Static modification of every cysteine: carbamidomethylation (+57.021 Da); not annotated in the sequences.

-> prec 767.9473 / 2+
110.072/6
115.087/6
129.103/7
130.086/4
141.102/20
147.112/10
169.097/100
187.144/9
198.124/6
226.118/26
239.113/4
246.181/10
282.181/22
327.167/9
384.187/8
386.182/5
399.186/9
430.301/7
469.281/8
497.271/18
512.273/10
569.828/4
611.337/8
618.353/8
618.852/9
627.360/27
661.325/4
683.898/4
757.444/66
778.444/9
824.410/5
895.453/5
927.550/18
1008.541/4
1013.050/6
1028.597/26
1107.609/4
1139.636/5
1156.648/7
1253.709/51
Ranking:
1. PALPQTGIPTEALVK, high
Mods: none | Calculated mass: 1533.8766 Da | Error: +2.2 ppm | Cleavages seen: 9 of 14 | Neutral mass: 1533.880 Da | Termini: one end was not made by the enzyme | Residues whose order the peaks leave open: P1-A2, G7-I8, P9-E11, A12-L13
Marked peaks: y1 147.11 | y2 246.18 | y4 430.30 | y7 757.44 | y9 927.55 | y10 1028.60 | y11 1156.65 | y12 1253.71 | y12^2+ 627.36 | y13^2+ 683.90 | b2 169.10 | b3 282.18 | b8 778.44 | y1-H2O 129.10 | y1-NH3 130.09 | y11-NH3 1139.64 | y11-H2O^2+ 569.83 | y12-H2O^2+ 618.35 | a2 141.10 | int. PQ-CO 198.12 | int. PQ 226.12 | int. PQT 327.17 | int. PQTG 384.19 | int. PTEA 399.19 | int. PQTGI 497.27 | int. PTEAL 512.27 | int. PTEALV 611.34 | y12-H2O^2+ iso1 618.85

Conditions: The proteins underwent trypsin digestion. Tandem mass spectra were obtained by HCD.